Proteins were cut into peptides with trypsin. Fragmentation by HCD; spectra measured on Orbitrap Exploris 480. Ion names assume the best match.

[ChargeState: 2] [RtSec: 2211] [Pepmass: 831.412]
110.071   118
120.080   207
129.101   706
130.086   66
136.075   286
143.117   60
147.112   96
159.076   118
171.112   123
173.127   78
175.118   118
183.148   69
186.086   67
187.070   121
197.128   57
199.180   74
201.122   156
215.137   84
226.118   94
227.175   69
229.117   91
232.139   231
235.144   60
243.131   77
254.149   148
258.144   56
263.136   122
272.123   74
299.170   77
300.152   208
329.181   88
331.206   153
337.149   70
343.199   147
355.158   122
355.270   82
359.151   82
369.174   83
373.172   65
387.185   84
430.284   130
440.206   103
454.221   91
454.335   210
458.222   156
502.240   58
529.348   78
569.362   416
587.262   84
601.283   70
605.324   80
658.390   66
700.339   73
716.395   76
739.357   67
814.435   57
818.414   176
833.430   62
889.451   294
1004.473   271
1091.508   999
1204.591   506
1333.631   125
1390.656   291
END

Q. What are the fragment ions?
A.
1091.508  y10
1204.591  y11
889.451  y8
1390.656  y13
1004.473  y9
232.139  y2
300.152  int(LGE)
818.414  y7
201.122  int(SL)
458.222  b5
331.206  y3
254.149  b3-H2O
1333.631  y12
171.112  int(LG)
187.070  int(GE)
159.076  b2
175.118  y1
229.117  int(EV)
329.181  b4
215.137  int(EI-CO)
387.185  int(SLGE)
173.127  int(SL-CO)
529.348  y5
243.131  int(EI)
658.390  y6
143.117  int(LG-CO)
258.144  int(SLG)

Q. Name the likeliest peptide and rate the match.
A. ASLGEISDAC(cam)EVVVGR, 99%